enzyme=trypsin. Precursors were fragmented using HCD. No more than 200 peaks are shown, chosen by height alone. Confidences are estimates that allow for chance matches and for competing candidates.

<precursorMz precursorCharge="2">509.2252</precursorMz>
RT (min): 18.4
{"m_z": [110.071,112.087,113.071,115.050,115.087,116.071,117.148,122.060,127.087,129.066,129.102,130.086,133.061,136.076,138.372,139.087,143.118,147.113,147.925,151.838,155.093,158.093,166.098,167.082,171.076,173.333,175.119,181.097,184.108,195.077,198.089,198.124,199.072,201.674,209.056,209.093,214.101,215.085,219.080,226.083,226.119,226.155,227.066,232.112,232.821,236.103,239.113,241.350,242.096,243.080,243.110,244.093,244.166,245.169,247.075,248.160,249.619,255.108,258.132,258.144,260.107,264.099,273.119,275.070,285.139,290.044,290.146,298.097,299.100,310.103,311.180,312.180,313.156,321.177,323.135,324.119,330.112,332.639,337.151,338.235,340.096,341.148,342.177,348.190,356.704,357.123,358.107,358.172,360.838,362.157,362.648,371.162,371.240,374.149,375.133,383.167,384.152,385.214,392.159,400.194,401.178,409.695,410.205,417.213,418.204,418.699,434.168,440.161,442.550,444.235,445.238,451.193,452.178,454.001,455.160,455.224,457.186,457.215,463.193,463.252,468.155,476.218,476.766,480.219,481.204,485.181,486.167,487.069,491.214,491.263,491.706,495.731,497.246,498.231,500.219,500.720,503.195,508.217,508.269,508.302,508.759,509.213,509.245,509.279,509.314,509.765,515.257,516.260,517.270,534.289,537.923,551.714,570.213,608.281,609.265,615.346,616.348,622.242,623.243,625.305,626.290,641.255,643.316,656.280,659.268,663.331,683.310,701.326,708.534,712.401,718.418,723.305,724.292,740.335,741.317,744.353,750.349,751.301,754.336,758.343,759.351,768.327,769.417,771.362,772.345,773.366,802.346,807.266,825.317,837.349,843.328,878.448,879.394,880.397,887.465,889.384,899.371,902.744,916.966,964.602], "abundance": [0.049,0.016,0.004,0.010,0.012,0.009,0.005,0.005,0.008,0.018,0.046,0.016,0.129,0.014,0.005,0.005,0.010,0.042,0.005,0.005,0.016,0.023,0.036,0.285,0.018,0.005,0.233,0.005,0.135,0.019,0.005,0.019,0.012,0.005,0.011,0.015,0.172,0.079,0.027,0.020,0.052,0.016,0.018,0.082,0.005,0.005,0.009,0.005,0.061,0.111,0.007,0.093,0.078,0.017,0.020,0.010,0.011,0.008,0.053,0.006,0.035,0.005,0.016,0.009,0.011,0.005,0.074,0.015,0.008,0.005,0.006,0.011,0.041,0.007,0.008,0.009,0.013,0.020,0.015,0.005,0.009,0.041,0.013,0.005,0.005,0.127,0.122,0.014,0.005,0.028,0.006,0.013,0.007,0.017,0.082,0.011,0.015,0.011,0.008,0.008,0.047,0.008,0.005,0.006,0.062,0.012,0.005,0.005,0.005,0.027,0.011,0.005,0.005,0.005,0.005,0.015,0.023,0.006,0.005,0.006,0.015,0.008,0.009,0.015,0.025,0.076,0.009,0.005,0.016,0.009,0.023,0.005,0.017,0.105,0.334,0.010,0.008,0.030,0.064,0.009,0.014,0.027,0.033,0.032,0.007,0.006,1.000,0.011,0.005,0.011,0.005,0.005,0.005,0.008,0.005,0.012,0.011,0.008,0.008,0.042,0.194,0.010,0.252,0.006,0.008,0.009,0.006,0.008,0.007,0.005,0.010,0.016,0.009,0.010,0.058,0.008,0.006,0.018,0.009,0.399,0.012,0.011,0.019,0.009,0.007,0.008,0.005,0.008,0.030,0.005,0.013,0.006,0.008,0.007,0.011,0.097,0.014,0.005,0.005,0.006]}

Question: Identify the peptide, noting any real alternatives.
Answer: QMDQPQDR, probability 0.99

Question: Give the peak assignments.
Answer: 112.09 is immonium R-NH3, 158.09 is y1-NH3, 175.12 is y1, 198.12 is internal-QP-CO, 219.08 is internal-MD-CO, 226.12 is internal-QP, 232.11 is a2, 242.10 is b2-H2O, 243.08 is b2-NH3, 244.09 is internal-DQ, 247.08 is internal-MD, 249.62 is y4-NH3 2+, 258.13 is y4 2+, 260.11 is b2, 273.12 is y2-NH3, 290.15 is y2, 313.16 is y5-H2O 2+, 341.15 is internal-DQP, 357.12 is b3-H2O, 358.11 is b3-NH3, 371.16 is y6-NH3 2+, 375.13 is b3, 400.19 is y3-H2O, 401.18 is y3-NH3, 418.20 is y3, 485.18 is b4-H2O, 486.17 is b4-NH3, 497.25 is y4-H2O, 498.23 is y4-NH3, 500.22 is p-H2O 2+, 500.72 is p-H2O 2+ isotope, 503.20 is b4, 515.26 is y4, 516.26 is y4 isotope, 625.31 is y5-H2O, 626.29 is y5-NH3, 643.32 is y5, 740.34 is y6-H2O, 741.32 is y6-NH3, 758.34 is y6, 759.35 is y6 isotope, 825.32 is b7-H2O, 843.33 is b7, 889.38 is y7

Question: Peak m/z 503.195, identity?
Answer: mz=503.195; ion=b4; description=the first 4 residues (QMDQ), charge 1+

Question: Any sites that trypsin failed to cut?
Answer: No, none.

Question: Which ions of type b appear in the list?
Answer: b2, b3, b4 and b7.

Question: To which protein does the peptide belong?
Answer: RAS protein activator like-3 (RASAL3, Q86YV0), residues 871 to 878.